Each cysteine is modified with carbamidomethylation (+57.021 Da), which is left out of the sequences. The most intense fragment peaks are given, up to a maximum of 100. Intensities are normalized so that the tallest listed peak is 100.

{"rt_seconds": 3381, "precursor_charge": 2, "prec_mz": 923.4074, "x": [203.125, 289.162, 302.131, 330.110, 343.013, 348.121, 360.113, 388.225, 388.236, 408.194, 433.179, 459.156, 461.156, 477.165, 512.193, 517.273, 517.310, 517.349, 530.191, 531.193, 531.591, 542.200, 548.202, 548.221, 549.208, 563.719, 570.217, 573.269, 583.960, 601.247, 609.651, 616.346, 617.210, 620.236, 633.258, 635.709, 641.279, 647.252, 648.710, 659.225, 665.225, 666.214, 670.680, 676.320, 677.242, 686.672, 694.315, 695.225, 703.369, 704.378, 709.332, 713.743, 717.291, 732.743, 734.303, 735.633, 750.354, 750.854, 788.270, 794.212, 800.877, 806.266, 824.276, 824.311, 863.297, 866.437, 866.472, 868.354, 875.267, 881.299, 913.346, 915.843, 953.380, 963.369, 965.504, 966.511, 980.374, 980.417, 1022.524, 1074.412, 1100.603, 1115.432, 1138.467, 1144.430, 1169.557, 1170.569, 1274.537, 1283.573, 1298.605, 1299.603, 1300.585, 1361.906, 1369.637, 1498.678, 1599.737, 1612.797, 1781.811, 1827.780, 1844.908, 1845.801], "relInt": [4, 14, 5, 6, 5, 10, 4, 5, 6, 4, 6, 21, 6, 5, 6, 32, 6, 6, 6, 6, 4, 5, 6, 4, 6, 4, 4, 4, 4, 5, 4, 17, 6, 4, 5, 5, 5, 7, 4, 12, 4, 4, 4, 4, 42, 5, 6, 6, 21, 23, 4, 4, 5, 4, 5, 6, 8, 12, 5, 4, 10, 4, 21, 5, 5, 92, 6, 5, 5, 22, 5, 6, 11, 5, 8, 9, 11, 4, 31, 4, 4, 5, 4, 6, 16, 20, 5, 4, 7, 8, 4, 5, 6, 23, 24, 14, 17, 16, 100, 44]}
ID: DMTEAEM(+15.99)GVYSVEVNR (confidence 0.99)
Modifications: oxidation on M7 | Molecular formula: C75H120N20O30S2 | Calculated monoisotopic mass: 1844.7921 Da | Precursor error: +4.4 ppm | Share of listed intensity explained: 53% | Neutral mass: 1844.800 Da | Stretches of unproven order: D1-M2, N15-R16
Fragment matches:
866.437: y7
1845.801: parent
677.242: b6
517.273: y4
1022.524: y9
1599.737: y14
1498.678: y13
881.299: b8
703.369: y6
459.156: b4-H2O
824.276: b7
1170.569: y10 iso1
616.346: y5
1169.557: y10
289.162: y2
659.225: b6-H2O
980.374: b9
348.121: b3
966.511: y8 iso1
1299.603: y11 iso1
965.504: y8
1298.605: y11
548.202: b5
1369.637: y12
530.191: b5-H2O
330.110: b3-H2O
477.165: b4
863.297: b8-H2O
388.225: y3
302.131: int TEA
806.266: b7-H2O
676.320: y12-H2O^2

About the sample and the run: The digesting enzyme was trypsin. Acquisition was done on timsTOF Pro.